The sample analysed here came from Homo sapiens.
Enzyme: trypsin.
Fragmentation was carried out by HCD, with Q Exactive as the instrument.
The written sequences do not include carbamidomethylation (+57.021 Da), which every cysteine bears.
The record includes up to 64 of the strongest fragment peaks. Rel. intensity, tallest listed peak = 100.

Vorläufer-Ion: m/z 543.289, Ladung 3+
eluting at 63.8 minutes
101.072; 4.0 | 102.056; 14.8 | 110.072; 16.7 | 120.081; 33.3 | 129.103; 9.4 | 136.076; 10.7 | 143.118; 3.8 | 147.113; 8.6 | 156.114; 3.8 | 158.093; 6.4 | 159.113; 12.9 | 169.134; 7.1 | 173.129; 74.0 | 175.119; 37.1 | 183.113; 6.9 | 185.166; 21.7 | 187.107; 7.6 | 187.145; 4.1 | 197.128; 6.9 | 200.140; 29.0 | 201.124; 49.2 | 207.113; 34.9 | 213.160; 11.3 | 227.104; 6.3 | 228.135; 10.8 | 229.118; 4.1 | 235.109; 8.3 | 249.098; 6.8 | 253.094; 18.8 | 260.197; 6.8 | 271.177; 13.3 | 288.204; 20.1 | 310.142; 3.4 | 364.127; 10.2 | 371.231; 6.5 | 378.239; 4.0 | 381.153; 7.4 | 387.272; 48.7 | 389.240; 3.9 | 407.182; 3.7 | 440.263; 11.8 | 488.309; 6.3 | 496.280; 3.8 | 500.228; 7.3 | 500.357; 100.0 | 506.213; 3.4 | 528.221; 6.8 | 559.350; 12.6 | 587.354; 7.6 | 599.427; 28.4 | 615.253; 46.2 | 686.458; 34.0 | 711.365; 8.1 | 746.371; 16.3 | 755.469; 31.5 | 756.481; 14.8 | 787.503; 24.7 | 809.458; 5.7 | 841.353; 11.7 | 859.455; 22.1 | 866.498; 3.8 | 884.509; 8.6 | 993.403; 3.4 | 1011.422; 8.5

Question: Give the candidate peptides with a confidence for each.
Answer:
  SFQHDPETSVLVLR (99%)

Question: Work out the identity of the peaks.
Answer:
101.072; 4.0 [imm(Q)] | 102.056; 14.8 [imm(E)] | 110.072; 16.7 [imm(H)] | 120.081; 33.3 [imm(F)] | 129.103; 9.4 [unassigned] | 136.076; 10.7 [unassigned] | 143.118; 3.8 [unassigned] | 147.113; 8.6 [unassigned] | 156.114; 3.8 [unassigned] | 158.093; 6.4 [y_1-NH3+] | 159.113; 12.9 [int(SV-CO)] | 169.134; 7.1 [unassigned] | 173.129; 74.0 [unassigned] | 175.119; 37.1 [y_1+] | 183.113; 6.9 [unassigned] | 185.166; 21.7 [int(VL-CO)] | 187.107; 7.6 [int(SV)] | 187.145; 4.1 [unassigned] | 197.128; 6.9 [unassigned] | 200.140; 29.0 [unassigned] | 201.124; 49.2 [unassigned] | 207.113; 34.9 [a_2+] | 213.160; 11.3 [int(VL)] | 227.104; 6.3 [int(PE)] | 228.135; 10.8 [unassigned] | 229.118; 4.1 [unassigned] | 235.109; 8.3 [b_2+] | 249.098; 6.8 [unassigned] | 253.094; 18.8 [int(HD)] | 260.197; 6.8 [unassigned] | 271.177; 13.3 [y_2-NH3+] | 288.204; 20.1 [y_2+] | 310.142; 3.4 [unassigned] | 364.127; 10.2 [unassigned] | 371.231; 6.5 [unassigned] | 378.239; 4.0 [unassigned] | 381.153; 7.4 [int(QHD)] | 387.272; 48.7 [y_3+] | 389.240; 3.9 [unassigned] | 407.182; 3.7 [unassigned] | 440.263; 11.8 [unassigned] | 488.309; 6.3 [unassigned] | 496.280; 3.8 [unassigned] | 500.228; 7.3 [b_4+] | 500.357; 100.0 [y_4+] | 506.213; 3.4 [b_9-H2O++] | 528.221; 6.8 [int(FQHD)] | 559.350; 12.6 [unassigned] | 587.354; 7.6 [unassigned] | 599.427; 28.4 [y_5+] | 615.253; 46.2 [b_5+] | 686.458; 34.0 [y_6+] | 711.365; 8.1 [unassigned] | 746.371; 16.3 [unassigned] | 755.469; 31.5 [unassigned] | 756.481; 14.8 [unassigned] | 787.503; 24.7 [y_7+] | 809.458; 5.7 [unassigned] | 841.353; 11.7 [b_7+] | 859.455; 22.1 [unassigned] | 866.498; 3.8 [unassigned] | 884.509; 8.6 [unassigned] | 993.403; 3.4 [unassigned] | 1011.422; 8.5 [b_9-H2O+]

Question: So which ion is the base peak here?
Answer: m/z 500.357 is identified as y_4+, representing the last 4 residues (LVLR), charge 1+.

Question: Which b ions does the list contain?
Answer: b2, b4, b5 and b7.